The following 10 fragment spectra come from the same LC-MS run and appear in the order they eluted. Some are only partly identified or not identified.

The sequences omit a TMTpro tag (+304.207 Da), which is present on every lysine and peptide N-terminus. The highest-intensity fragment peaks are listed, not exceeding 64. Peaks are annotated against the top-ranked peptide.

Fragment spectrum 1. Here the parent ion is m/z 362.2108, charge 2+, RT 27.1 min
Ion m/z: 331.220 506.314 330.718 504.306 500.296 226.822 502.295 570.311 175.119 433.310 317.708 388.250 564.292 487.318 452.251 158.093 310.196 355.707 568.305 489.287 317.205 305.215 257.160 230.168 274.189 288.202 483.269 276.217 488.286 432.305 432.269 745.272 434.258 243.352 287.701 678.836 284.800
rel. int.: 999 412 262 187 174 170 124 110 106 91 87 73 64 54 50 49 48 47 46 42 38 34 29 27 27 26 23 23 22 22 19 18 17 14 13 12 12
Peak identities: none
Top hit: no reliable match
Neutral mass: 722.407 Da

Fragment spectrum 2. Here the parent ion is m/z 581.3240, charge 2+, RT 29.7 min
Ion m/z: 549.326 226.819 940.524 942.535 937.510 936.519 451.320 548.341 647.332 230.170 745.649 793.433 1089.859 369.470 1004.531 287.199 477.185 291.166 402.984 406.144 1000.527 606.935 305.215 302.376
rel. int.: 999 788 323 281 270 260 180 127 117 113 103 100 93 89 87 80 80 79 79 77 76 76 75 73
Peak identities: none
Top hit: unknown
Neutral mass: 1160.633 Da

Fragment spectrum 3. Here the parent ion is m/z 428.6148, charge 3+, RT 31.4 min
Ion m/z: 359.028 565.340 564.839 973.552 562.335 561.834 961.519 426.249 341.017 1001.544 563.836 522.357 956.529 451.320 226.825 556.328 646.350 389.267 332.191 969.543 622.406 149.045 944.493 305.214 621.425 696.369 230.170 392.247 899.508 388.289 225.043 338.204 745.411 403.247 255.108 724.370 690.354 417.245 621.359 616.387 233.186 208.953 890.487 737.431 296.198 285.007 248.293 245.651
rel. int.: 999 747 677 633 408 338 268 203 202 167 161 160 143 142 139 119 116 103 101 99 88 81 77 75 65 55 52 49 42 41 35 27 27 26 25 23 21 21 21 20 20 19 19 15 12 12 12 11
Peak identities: none
Top hit: none found
Neutral mass: 1282.823 Da

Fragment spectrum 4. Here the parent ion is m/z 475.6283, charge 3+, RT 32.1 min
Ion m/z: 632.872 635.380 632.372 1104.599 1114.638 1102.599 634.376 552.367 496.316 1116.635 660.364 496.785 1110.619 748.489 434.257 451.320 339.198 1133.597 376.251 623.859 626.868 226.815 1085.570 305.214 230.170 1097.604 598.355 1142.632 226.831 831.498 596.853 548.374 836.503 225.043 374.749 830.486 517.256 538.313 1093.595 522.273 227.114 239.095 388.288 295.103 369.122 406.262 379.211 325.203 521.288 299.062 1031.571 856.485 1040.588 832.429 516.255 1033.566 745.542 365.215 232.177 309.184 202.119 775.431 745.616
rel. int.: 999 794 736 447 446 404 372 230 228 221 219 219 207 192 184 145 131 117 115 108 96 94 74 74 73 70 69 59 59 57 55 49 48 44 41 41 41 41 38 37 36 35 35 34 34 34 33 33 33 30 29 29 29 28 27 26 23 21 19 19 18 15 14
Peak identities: 451.320 y1 +K, 552.367 y2 +T, 748.489 y4 +PV, 374.749 y4²⁺, 496.316 y6²⁺ +SR, 434.257 b1 +E, 521.288 b2 +S, 339.198 b3²⁺ +R, 660.364 b3-NH3, 379.211 b4-NH3²⁺, 856.485 b5-NH3, 406.262 a1, 305.214 intact tag
Top hit: ESRPVTK (confidence 70%)
Neutral mass: 1423.863 Da

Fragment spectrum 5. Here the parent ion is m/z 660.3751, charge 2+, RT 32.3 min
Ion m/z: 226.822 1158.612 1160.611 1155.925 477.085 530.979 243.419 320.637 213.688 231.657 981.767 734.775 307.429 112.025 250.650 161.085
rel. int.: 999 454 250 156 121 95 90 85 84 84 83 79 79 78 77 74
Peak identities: none
Top hit: unassigned
Neutral mass: 1318.736 Da

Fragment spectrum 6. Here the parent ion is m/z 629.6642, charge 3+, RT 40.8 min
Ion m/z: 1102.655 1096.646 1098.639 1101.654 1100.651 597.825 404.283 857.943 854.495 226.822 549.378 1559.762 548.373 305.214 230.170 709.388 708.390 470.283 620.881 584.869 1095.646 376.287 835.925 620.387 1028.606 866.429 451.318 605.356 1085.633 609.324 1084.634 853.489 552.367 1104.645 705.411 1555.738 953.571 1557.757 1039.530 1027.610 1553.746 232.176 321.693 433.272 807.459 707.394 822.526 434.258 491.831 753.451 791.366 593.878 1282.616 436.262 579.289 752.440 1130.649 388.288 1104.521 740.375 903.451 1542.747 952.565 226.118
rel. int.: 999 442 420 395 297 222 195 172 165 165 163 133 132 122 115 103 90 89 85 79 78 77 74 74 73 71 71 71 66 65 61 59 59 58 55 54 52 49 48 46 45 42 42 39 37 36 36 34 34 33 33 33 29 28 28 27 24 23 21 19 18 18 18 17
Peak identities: none
Top hit: not identified
Neutral mass: 1885.971 Da

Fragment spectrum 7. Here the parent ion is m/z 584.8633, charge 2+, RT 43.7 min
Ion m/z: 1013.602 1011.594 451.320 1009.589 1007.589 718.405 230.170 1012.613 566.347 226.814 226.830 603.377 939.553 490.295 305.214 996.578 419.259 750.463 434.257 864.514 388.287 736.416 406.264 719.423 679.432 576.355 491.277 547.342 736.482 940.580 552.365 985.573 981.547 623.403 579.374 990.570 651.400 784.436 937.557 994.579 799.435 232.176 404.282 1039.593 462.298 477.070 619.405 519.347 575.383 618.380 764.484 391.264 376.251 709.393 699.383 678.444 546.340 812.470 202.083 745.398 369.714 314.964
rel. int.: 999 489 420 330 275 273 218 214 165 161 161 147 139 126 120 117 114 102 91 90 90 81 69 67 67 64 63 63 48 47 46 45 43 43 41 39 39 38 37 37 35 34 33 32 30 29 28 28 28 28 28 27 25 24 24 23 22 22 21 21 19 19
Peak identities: none
Top hit: unidentified
Neutral mass: 1167.712 Da

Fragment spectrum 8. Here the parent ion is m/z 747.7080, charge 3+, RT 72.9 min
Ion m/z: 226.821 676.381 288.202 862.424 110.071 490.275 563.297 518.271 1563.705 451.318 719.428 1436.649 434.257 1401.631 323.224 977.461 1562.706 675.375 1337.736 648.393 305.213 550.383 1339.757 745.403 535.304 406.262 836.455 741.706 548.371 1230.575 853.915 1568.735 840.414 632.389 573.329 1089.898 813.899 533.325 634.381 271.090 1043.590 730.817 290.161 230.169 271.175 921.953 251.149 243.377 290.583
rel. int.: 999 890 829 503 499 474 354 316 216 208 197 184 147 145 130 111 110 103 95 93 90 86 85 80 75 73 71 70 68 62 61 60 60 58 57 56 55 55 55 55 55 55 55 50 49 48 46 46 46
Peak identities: none
Top hit: no reliable match
Neutral mass: 2240.102 Da

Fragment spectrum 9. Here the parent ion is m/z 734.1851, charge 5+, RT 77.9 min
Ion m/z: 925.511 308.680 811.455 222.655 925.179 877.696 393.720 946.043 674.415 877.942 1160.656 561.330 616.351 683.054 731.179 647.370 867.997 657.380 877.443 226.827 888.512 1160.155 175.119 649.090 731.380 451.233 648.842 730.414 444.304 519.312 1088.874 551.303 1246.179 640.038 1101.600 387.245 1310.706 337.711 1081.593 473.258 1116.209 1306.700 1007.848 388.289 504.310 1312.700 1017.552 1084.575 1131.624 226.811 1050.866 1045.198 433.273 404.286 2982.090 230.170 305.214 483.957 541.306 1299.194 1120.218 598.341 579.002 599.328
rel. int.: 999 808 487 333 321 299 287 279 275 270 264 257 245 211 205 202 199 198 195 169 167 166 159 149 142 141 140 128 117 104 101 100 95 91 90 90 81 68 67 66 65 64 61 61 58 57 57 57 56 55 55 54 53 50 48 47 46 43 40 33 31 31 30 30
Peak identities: none
Top hit: not identified
Neutral mass: 3665.889 Da
Seems to contain ions of: GAAGIVDEKGDLVGVITDGDIRR [z=4] - 175.119 y1, 433.273 b2, 444.304 y3, 504.310 b3, 561.330 b4, 616.351 y5, 674.415 b5, 731.380 y6, 888.512 b7, 1017.552 b8, 1101.600 y10

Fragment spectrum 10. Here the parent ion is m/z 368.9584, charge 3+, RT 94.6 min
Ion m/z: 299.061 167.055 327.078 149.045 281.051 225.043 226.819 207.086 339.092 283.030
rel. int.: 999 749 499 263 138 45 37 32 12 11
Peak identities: none
Top hit: unassigned
Neutral mass: 1103.853 Da

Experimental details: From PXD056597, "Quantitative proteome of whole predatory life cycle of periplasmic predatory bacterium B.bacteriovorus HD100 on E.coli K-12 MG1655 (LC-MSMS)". The sample was obtained from Bdellovibrio bacteriovorus HD100. The sample: strain: HD100 and K-12 MG1655; material: cell pellet; genotype: wild type; medium: Ca/HEPES buffer. The digesting enzyme was trypsin. The instrument was Orbitrap Fusion Lumos.